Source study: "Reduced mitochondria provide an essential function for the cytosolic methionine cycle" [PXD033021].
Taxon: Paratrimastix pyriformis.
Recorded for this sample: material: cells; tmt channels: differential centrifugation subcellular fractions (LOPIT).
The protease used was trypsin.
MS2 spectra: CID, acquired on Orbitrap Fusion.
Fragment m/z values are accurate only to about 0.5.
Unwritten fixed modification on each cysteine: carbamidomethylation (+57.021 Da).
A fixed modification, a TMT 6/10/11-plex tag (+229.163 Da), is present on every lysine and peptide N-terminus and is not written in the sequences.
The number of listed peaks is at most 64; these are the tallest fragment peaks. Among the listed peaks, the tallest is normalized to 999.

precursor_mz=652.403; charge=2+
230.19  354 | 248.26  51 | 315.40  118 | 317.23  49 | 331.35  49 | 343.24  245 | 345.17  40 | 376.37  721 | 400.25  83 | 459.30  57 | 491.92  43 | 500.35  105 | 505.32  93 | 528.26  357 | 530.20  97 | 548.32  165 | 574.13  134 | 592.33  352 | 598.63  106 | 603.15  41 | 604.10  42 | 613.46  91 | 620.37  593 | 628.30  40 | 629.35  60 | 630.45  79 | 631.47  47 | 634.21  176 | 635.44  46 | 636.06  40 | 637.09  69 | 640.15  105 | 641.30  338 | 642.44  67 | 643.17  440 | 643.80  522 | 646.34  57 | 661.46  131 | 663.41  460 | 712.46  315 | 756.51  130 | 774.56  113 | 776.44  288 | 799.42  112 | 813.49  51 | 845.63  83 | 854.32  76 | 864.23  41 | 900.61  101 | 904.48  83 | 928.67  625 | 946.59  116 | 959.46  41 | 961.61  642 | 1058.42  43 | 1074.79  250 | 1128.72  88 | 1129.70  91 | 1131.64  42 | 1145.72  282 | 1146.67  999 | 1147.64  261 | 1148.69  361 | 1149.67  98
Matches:
1. TQAILGDK	99%
Modifications: only the fixed ones
Molecular formula: C52[13C]8H104N12[15N]2O17
Explained intensity: 22%
Bond coverage: 6 of 7
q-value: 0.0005
Neutral mass: 1302.791 Da
Order not shown by the fragments: T1-Q2
Ions assigned: y1 (376.37) | b7 (928.67) | prec-H2O++ (643.80) | y3 (548.32) | y4 (661.46) | b5 (756.51) | y5 (774.56) | a7 (900.61) | y6 (845.63) | b2 (459.30) | b6 (813.49)